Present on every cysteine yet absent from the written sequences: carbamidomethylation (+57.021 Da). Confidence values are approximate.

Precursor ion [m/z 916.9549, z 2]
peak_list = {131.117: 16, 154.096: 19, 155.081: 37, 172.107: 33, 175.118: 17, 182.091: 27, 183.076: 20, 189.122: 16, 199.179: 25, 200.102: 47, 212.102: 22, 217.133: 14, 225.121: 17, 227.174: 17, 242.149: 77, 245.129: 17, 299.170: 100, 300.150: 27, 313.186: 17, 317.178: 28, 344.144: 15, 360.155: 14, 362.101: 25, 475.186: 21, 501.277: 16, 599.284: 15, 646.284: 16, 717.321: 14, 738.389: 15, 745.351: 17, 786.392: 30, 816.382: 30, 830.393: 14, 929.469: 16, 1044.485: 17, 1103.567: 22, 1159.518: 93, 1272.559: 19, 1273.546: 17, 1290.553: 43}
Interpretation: VGPNTFEALDDMLIQAV
Reliability: 0.99
Close rivals: none
Formula: C81H129N19O27S
Share of listed intensity explained: 48%
Source protein: HTH HARE-type domain-containing protein (NITMOv2_0042, A0A0K2G697)
Position in protein: 154-170
Organism: Nitrospira moscoviensis
Neutral mass: 1831.895 Da
Residues whose order the peaks leave open: V1-E7, A16-V17
Assignments: 189.122: y2+ | 299.170: y3-H2O+ | 300.150: y3-NH3+ | 313.186: int. IQA | 317.178: y3+ | 344.144: int. LDD | 360.155: int. DML | 362.101: int. DDM | 599.284: b6-NH3+ | 745.351: b7+ | 816.382: b8+ | 929.469: b9+ | 1044.485: b10+ | 1159.518: b11+ | 1272.559: b12-H2O+ | 1273.546: b12-NH3+ | 1290.553: b12+

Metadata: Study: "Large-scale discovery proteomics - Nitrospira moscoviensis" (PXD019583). Source species: Nitrospira moscoviensis. Conditions of this sample: run type: fraction series; strain: M-1; genome: NZ_CP011801.1; material: cells; medium: NOB mineral salts medium with nitrite; setting: membrane bioreactor, steady state; extract: soluble protein fraction, high pH reversed-phase fractionated; fraction: high pH fraction 6. Proteins were cut into peptides with trypsin. The mass spectrometer used for acquisition was Q Exactive.